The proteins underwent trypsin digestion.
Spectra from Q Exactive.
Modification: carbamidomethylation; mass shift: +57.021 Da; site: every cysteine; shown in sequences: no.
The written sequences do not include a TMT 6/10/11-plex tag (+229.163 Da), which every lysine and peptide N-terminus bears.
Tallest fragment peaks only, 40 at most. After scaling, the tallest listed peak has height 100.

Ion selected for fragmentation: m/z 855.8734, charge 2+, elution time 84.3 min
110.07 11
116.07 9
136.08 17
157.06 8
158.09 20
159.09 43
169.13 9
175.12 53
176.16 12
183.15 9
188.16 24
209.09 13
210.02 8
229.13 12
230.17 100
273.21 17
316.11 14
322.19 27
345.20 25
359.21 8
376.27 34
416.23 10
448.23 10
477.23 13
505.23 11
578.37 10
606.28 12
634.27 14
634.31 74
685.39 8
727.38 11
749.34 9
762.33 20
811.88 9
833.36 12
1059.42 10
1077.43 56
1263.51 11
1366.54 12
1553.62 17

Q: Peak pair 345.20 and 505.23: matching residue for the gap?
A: Gap: 160.03 | Match: cysteine (C) with carbamidomethylation | Residue mass: 160.03

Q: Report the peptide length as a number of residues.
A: Its length is 12 residues.

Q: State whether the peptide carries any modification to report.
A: Modified: yes (deamidation on N7).

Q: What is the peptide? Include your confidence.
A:
  DCEQAEN(deam)WMAAR	0.99

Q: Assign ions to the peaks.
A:
m/z 158.09: y1-NH3
m/z 159.09: Imm-W
m/z 175.12: y1
m/z 229.13: y2-NH3
m/z 230.17: tag ion
m/z 316.11: internal AEN(deam)
m/z 345.20: b1
m/z 448.23: y4
m/z 477.23: a2
m/z 505.23: b2
m/z 606.28: a3
m/z 634.27: b3
m/z 634.31: y5
m/z 749.34: y6
m/z 762.33: b4
m/z 833.36: b5
m/z 1059.42: b7-H2O
m/z 1077.43: b7
m/z 1263.51: b8
m/z 1366.54: y11

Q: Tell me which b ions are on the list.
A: b1, b2, b3, b4, b5, b7 and b8.

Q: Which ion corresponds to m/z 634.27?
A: The peak at m/z 634.27 belongs to b3, i.e. the first 3 residues (DCE), charge 1+.

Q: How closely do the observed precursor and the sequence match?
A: Calculated m/z 855.8743 implies an error of -1.1 ppm.

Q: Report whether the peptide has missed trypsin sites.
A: None present.